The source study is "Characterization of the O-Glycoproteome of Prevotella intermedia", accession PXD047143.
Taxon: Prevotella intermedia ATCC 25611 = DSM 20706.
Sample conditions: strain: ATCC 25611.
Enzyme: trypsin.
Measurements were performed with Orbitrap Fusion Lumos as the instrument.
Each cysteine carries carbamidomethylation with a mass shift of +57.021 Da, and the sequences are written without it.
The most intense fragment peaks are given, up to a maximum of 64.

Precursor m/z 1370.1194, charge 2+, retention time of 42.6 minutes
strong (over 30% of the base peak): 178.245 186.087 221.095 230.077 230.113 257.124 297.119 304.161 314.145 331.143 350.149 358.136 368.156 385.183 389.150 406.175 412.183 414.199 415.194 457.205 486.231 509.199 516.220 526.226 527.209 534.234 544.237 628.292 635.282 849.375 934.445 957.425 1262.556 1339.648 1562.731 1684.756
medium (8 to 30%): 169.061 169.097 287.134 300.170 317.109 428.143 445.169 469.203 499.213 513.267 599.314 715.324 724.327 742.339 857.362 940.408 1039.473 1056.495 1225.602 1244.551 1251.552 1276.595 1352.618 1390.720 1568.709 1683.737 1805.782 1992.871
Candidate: VGANDSPTSQVDNDNKYWITQGQAM - near certain
Modified residues: none
Chemical formula: C115H175N33O43S
Theoretical neutral mass: 2738.2242 Da
Intensity explained: 52%
Cleavages seen: 13 of 24
Measured neutral mass: 2738.224 Da
Stretches of unproven order: V1-D5, P7-T8, S9-Q10, N13-D14, K16-Y17, W18-I19, G22-Q23, A24-M25
Marked peaks:
221.095 → y2
257.124 → internal-GQA
287.134 → internal-TQG
314.145 → internal-QGQ
317.109 → internal-NDS
331.143 → y3-H2O
358.136 → internal-GAND
385.183 → internal-QGQA
389.150 → y4-NH3
406.175 → y4
414.199 → internal-PTSQ
415.194 → internal-TQGQ
457.205 → b5
513.267 → internal-PTSQV
526.226 → b6-H2O
527.209 → b6-NH3
534.234 → y5
544.237 → b6
628.292 → internal-PTSQVD
635.282 → y6
724.327 → b8-H2O
742.339 → b8
934.445 → y8
940.408 → b10-NH3
957.425 → b10
1039.473 → b11-NH3
1056.495 → b11
1225.602 → y10
1251.552 → b23-NH3^2
1339.648 → y11
1568.709 → y13
1683.737 → y14
1805.782 → b17